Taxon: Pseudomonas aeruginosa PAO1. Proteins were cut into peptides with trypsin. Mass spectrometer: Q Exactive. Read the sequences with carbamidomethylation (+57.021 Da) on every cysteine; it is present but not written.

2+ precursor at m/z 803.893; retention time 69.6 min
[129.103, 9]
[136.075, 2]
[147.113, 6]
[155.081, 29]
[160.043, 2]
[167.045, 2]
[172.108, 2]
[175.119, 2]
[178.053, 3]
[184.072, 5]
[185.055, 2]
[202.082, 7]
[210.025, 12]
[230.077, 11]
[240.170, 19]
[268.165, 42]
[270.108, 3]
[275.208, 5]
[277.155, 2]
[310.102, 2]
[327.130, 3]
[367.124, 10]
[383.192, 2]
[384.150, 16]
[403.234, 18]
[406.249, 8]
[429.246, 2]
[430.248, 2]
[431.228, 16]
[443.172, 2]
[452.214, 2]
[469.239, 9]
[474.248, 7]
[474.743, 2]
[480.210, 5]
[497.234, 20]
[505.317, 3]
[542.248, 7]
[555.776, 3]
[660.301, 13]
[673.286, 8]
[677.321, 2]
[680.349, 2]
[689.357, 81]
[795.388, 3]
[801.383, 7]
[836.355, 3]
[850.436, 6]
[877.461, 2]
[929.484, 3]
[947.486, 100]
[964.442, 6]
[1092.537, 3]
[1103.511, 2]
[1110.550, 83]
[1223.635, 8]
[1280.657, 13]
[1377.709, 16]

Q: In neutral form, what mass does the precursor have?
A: Computed: 1605.771 Da. Method: (m/z − 1.00728) × 2.

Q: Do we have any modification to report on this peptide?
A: Nope.

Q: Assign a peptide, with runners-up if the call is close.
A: NDPGIYPSEEVMKK
Estimated confidence: 0.99

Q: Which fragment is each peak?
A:
* 147.113 = y1
* 275.208 = y2
* 406.249 = y3
* 505.317 = y4
* 850.436 = y7
* 947.486 = y8
* 474.248 = y8++
* 1110.550 = y9
* 555.776 = y9++
* 1223.635 = y10
* 1280.657 = y11
* 1377.709 = y12
* 689.357 = y12++
* 230.077 = b2
* 327.130 = b3
* 384.150 = b4
* 497.234 = b5
* 660.301 = b6
* 129.103 = y1-H2O
* 929.484 = y8-H2O
* 1092.537 = y9-H2O
* 680.349 = y12-H2O++
* 310.102 = b3-NH3
* 367.124 = b4-NH3
* 480.210 = b5-NH3
* 202.082 = a2
* 469.239 = a5
* 795.388 = prec-NH3++
* 155.081 = int PG
* 268.165 = int PGI
* 270.108 = int DPG
* 277.155 = int IY
* 383.192 = int DPGI
* 431.228 = int PGIY
* 542.248 = int PSEEV
* 673.286 = int PSEEVM
* 136.075 = Imm-Y

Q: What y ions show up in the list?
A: y1, y2, y3, y4, y7, y8, y9, y10, y11 and y12.

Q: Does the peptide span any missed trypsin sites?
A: It contains 1, located after K13.

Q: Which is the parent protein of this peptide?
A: Putrescine-binding periplasmic protein SpuD (spuD, Q9I6J1), residues 328 to 341.